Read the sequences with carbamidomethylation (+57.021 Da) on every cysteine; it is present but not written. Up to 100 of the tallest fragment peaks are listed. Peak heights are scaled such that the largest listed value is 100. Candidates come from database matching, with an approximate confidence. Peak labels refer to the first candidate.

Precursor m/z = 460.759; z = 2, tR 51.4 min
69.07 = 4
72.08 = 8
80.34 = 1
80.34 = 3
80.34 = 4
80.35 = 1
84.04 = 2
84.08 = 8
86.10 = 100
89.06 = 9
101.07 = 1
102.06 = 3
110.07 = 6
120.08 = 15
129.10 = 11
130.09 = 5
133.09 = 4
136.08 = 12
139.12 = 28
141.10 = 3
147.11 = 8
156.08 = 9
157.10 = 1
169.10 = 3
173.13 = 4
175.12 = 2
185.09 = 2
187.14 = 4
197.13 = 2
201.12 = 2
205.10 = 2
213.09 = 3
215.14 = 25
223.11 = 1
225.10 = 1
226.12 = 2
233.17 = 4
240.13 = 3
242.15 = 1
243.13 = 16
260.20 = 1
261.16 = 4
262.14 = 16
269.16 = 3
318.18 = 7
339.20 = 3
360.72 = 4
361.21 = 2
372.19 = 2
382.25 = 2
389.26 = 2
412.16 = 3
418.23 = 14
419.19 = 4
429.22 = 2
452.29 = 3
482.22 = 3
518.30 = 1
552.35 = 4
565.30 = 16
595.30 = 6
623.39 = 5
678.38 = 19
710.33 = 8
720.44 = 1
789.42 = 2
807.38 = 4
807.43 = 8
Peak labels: 147.11 = y_1 +K, 262.14 = y_2 +D, 361.21 = y_3 +V, 418.23 = y_4 +G, 565.30 = y_5 +F, 678.38 = y_6 +L, 243.13 = b_2 +IE, 129.10 = y_1-H2O, 130.09 = y_1-NH3, 789.42 = y_7-H2O, 215.14 = a_2, 157.10 = int. GV, 205.10 = int. FG, 233.17 = int. LF-CO, 261.16 = int. LF, 318.18 = int. LFG, 419.19 = int. FGVD, 72.08 = imm(V), 84.04 = imm(E-H2O), 84.08 = imm(K-NH3), 86.10 = imm(L/I), 102.06 = imm(E), 120.08 = imm(F)
Call: IELFGVDK - secure
Mods: none
Molecular formula: C43H69N9O13
Matched intensity: 62%
Order not shown by the fragments: I1-E2
Further peaks fit a co-eluting peptide: IPDIFCR (2+, m/z 460.74): 175.12 = y_1, 482.22 = y_3, 595.30 = y_4, 710.33 = y_5, 807.38 = y_6

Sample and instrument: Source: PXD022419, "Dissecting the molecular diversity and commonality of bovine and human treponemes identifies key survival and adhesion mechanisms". enzyme=trypsin. Acquired on Q Exactive.